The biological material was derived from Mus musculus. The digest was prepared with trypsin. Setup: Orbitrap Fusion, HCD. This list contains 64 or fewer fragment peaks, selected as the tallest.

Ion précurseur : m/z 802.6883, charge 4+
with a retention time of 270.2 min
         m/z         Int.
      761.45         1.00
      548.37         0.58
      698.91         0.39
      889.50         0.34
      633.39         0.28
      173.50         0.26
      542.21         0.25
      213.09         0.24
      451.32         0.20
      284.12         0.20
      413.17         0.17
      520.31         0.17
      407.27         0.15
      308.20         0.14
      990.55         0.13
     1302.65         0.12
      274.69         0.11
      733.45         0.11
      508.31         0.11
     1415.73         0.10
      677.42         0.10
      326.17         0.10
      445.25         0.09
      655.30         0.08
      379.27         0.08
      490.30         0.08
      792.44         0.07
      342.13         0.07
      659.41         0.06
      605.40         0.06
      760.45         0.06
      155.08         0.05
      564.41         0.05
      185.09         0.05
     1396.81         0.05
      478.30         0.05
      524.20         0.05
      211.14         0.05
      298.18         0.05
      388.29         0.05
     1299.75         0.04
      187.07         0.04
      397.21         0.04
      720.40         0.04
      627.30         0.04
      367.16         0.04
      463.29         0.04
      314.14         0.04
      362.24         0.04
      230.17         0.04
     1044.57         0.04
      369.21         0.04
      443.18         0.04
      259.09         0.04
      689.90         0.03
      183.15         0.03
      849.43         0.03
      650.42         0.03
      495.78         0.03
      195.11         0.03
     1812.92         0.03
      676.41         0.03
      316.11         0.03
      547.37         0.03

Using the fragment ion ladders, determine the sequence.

The uncharged mass of the precursor at m/z 802.6883 (4+) is 3206.724 Da.

y series, reading in from the C-terminus, initial value water plus a proton (19.018):
y1 451.32: +432.30 = K(+304.21)
y2 548.37: +97.05 = P
y3 677.42: +129.05 = E
y4 792.44: +115.02 = D
y5 889.50: +97.06 = P
y6 990.55: +101.05 = T
y? 1299.75: +309.20 = residues not identified by this step
y? 1396.81: +97.06 = P
From the final y ion to the full peptide (MH+): 1810.92 = residues not identified by this step

b-ion ladder, read starting at the N-terminus, from a single proton (1.007):
b1 362.24: +361.23 = G with the terminal +304.21
b2 463.29: +101.05 = T
b3 520.31: +57.02 = G
b4 633.39: +113.08 = L/I
b5 761.45: +128.06 = Q
b? 1044.57: +283.12 = a gap consistent with P + W
b? 1302.65: +258.08 = perhaps E + E
b? 1415.73: +113.08 = L/I

The complement of y 1396.81 lies 396.20 from b 1415.73: residues not identified by this step

These steps get as far as (tmtpro)-GTGLQ[283.12 Da][258.08 Da]L[396.20 Da]P[309.20 Da]TPDEPK(tmtpro), leaving the gaps open. Read L as L or I.

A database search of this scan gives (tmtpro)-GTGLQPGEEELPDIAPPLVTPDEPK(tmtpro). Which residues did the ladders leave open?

PGE weighs 283.117, for the gap of 283.12.
EE weighs 258.085, for the gap of 258.08.
PDIA weighs 396.201, for the gap of 396.20.
PLV weighs 309.205, for the gap of 309.20.
Whole peptide: calculated 3206.721 Da, measured 3206.724.

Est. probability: 0.99
Peak assignments: 155.08 (internal PG), 183.15 (internal LP-CO), 185.09 (internal PD-CO), 187.07 (internal GE), 195.11 (internal PP), 211.14 (internal LP), 213.09 (internal PD), 259.09 (internal EE), 274.69 (y2++), 284.12 (internal PGE), 298.18 (internal VTP), 308.20 (internal PPL), 314.14 (internal TPD), 316.11 (internal GEE), 326.17 (internal LPD), 342.13 (internal PDE), 362.24 (b1), 397.21 (internal PDIA), 407.27 (internal PPLV), 413.17 (internal PGEE), 443.18 (internal TPDE), 445.25 (y5++), 451.32 (y1), 463.29 (b2), 495.78 (y6++), 508.31 (internal PPLVT), 520.31 (b3), 542.21 (internal PGEEE), 548.37 (y2), 605.40 (a4), 633.39 (b4), 655.30 (internal PGEEEL), 659.41 (y3-H2O), 677.42 (y3), 689.90 (y10-H2O++), 698.91 (y10++), 733.45 (a5), 761.45 (b5), 792.44 (y4), 889.50 (y5), 990.55 (y6), 1044.57 (b8), 1299.75 (y9), 1302.65 (b10), 1396.81 (y10), 1415.73 (b11)